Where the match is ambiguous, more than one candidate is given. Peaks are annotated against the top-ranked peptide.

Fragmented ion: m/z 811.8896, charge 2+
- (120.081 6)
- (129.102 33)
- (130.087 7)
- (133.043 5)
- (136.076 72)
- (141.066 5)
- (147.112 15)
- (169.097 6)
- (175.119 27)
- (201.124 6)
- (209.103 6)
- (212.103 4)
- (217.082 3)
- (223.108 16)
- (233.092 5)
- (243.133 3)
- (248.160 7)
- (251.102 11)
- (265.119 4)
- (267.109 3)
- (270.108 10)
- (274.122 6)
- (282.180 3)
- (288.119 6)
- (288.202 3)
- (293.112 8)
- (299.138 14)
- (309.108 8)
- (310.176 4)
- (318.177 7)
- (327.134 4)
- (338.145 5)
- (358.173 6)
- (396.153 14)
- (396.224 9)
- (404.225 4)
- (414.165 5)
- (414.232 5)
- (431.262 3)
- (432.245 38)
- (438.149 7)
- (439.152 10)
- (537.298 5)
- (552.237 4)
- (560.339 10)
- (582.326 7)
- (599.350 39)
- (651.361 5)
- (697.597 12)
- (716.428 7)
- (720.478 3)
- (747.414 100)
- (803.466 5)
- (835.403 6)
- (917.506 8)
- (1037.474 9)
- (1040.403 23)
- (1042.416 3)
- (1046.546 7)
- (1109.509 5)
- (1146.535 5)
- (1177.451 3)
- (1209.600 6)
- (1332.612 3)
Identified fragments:
147.112,y1 +K
248.160,y2 +T
432.245,y4 +PS
560.339,y5 +K
716.428,y7 +GV
803.466,y8 +S
917.506,y9 +N
1046.546,y10 +E
1209.600,y11 +Y
251.102,b2 +YS
414.165,b3 +Y
129.102,y1-18
130.087,y1-17
414.232,y4-18
233.092,b2-18
396.153,b3-18
223.108,a2
358.173,internal NSGV
136.076,immonium Y
Possible identities:
1. YSYYENSGVKPSTK (prob. 0.99)
PTMs: none | Chemical formula: C73H107N17O25 | Error: +1.4 ppm | Bond coverage: 10 of 13 | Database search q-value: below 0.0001 | Residues the ladder does not order: Y1-S2, G8-V9, P11-S12

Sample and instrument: The sample analysed here came from Schistosoma mansoni. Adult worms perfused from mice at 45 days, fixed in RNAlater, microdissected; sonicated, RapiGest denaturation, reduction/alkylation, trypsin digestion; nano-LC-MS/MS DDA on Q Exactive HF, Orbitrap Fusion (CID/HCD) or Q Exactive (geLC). Recorded for this sample: material: male posterior third (back end); time: adult, 45 days after mouse infection; sex: male. Digestion protease: trypsin.